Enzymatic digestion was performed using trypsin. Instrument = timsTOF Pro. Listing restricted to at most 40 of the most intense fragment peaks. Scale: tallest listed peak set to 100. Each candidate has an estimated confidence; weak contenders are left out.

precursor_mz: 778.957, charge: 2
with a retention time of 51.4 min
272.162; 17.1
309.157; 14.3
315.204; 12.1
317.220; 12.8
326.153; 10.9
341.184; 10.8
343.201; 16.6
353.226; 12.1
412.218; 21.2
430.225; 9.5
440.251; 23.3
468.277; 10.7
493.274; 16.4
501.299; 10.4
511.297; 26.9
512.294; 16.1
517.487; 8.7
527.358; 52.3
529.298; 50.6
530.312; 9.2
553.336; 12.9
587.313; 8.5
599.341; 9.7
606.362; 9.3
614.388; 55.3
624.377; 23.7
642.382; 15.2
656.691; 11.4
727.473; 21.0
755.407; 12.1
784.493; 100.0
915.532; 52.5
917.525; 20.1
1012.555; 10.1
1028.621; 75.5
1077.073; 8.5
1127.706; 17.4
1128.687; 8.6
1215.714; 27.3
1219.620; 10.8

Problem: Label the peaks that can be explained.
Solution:
y8: 784.493
y10: 1028.621
y6: 614.388
y9: 915.532
y5: 527.358
b6: 529.298
b7-H2O: 624.377
b5-H2O: 412.218
y7: 727.473
b3: 272.162
b4: 343.201
b7: 642.382
y3: 317.220
a4: 315.204
b8-H2O: 755.407
b11-H2O: 1012.555
b5: 430.225

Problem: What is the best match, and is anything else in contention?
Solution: SALASVIMGLSPILGK
Posterior probability: 0.99

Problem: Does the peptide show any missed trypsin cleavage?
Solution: Zero.